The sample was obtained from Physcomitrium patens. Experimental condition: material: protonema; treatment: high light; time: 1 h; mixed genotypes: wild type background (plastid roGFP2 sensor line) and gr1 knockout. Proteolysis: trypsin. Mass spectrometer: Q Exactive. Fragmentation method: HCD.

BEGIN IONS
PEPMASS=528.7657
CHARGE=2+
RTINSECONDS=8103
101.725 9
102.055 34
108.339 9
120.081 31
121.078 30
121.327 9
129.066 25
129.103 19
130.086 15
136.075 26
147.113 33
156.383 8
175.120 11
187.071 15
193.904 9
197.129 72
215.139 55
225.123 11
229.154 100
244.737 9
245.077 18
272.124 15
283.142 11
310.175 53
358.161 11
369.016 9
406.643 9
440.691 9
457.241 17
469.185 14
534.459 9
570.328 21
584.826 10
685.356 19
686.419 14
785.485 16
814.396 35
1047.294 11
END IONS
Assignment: EIEDLFYK
Match confidence: low
Other possibilities: EIEDIFYK (low)
I/L variants: identical fragment masses.
Fragment matches for the leading candidate:
a2: 215.139
y2: 310.175
y6: 814.396
a1: 102.055
y1: 147.113
imm F: 120.081
imm Y: 136.075
y4: 570.328
y5: 685.356
y1-H2O: 129.103
ED internal: 245.077
y3: 457.241
y1-NH3: 130.086
IED internal: 358.161
b2-H2O: 225.123